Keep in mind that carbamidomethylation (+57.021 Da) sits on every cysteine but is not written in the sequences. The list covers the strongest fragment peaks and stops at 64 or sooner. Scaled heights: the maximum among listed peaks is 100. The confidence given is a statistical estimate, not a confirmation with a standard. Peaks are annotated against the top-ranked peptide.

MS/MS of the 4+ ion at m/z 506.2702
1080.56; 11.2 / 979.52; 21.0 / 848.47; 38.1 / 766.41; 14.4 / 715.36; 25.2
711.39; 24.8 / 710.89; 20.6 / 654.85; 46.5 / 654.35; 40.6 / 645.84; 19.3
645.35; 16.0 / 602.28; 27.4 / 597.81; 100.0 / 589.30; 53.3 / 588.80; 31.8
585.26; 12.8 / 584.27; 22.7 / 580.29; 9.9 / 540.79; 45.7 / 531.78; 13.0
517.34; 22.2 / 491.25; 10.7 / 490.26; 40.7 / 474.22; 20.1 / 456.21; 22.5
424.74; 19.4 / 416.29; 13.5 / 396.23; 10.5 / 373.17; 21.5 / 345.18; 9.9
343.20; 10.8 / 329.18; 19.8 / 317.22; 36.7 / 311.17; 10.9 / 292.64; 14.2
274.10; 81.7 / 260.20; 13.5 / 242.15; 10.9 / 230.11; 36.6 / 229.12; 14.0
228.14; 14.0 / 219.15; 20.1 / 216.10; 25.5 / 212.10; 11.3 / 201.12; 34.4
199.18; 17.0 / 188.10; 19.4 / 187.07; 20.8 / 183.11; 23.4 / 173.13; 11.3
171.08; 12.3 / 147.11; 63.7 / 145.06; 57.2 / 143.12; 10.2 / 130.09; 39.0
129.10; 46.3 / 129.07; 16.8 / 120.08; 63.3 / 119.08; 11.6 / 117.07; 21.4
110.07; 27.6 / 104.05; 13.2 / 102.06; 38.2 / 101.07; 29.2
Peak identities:
- 147.11: y1 +K
- 260.20: y2 +L
- 317.22: y3 +G
- 416.29: y4 +V
- 517.34: y5 +T
- 396.23: y7^2+ +HH
- 848.47: y8 +G
- 424.74: y8^2+
- 979.52: y9 +M
- 490.26: y9^2+
- 1080.56: y10 +T
- 540.79: y10^2+
- 597.81: y11^2+ +N
- 654.35: y12^2+ +L
- 710.89: y13^2+ +L
- 145.06: b2 +SG
- 274.10: b3 +E
- 373.17: b4 +V
- 474.22: b5 +T
- 602.28: b6 +Q
- 715.36: b7 +L
- 129.10: y1-18
- 130.09: y1-17
- 531.78: y10-18^2+
- 588.80: y11-18^2+
- 589.30: y11-17^2+
- 645.35: y12-18^2+
- 645.84: y12-17^2+
- 766.41: y14-17^2+
- 456.21: b5-18
- 584.27: b6-18
- 117.07: a2
- 345.18: a4
- 173.13: internal VT-28
- 183.11: internal VT-18
- 187.07: internal GE
- 188.10: internal NT-28
- 201.12: internal VT
- 212.10: internal TQ-18
- 216.10: internal NT
- 228.14: internal LN
- 229.12: internal EV
- 230.11: internal TQ
- 242.15: internal QL
- 311.17: internal VTQ-18
- 329.18: internal VTQ
- 343.20: internal TQL
- 101.07: Q immonium
- 102.06: E immonium
- 104.05: M immonium
- 110.07: H immonium
- 654.85: y12^2+ M+1
- 711.39: y13^2+ M+1
Peptide matches:
#1 SGEVTQLLNTMGHHTVGLK [99%]
Formula: C86H144N26O28S
Precursor mass error: +7.5 ppm
Cleavages seen: 16 of 18
Organism: Homo sapiens
Residues whose order the peaks leave open: S1-G2

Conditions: Material from Homo sapiens was analysed. The sample: material: cell line; strain: IGROV1. Precursors were fragmented using HCD.